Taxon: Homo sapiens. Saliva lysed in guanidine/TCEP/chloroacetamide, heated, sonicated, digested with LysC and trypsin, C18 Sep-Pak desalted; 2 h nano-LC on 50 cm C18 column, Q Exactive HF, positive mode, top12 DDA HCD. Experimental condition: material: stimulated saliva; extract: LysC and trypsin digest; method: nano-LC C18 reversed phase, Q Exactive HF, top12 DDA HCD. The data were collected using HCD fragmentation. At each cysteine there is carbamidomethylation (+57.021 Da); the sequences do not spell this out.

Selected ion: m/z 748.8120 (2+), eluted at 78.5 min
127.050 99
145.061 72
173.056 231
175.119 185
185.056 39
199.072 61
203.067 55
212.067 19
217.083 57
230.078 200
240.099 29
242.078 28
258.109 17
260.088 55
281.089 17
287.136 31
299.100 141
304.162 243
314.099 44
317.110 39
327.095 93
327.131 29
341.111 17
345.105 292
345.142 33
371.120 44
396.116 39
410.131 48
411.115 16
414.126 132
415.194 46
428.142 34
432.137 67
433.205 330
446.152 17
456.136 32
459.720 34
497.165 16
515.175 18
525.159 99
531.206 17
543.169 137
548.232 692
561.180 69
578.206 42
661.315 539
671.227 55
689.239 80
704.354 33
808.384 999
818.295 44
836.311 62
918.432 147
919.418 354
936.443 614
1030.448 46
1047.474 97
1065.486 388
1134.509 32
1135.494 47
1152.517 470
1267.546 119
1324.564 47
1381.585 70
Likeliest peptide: DGGDSEQFIDEER - 0.85 or DGGDSEQFLDEER - 0.15
PTMs: none | Elemental formula: C60H89N17O28 | Mass error: +2.1 ppm | Intensity explained: 90% | Cleavages seen: 12 of 12 | Observed mass: 1495.609 Da
Ion assignments under the best match: 145.061 (a2), 173.056 (b2), 175.119 (y1), 185.056 (int. DS-H2O), 199.072 (int. SE-H2O), 203.067 (int. DS), 212.067 (b3-H2O), 217.083 (int. SE), 230.078 (b3), 240.099 (int. EQ-H2O), 242.078 (int. GDS-H2O), 258.109 (int. EQ), 260.088 (int. GDS), 287.136 (y2-NH3), 304.162 (y2), 317.110 (a4), 327.095 (b4-H2O), 327.131 (int. SEQ-H2O), 345.105 (b4), 345.142 (int. SEQ), 414.126 (b5-H2O), 415.194 (y3-H2O), 432.137 (b5), 433.205 (y3), 459.720 (y7-H2O^2), 531.206 (y4-NH3), 543.169 (b6-H2O), 548.232 (y4), 561.180 (b6), 661.315 (y5), 671.227 (b7-H2O), 689.239 (b7), 808.384 (y6), 818.295 (b8-H2O), 836.311 (b8), 918.432 (y7-H2O), 919.418 (y7-NH3), 936.443 (y7), 1047.474 (y8-H2O), 1065.486 (y8), 1134.509 (y9-H2O), 1135.494 (y9-NH3), 1152.517 (y9), 1267.546 (y10), 1324.564 (y11), 1381.585 (y12)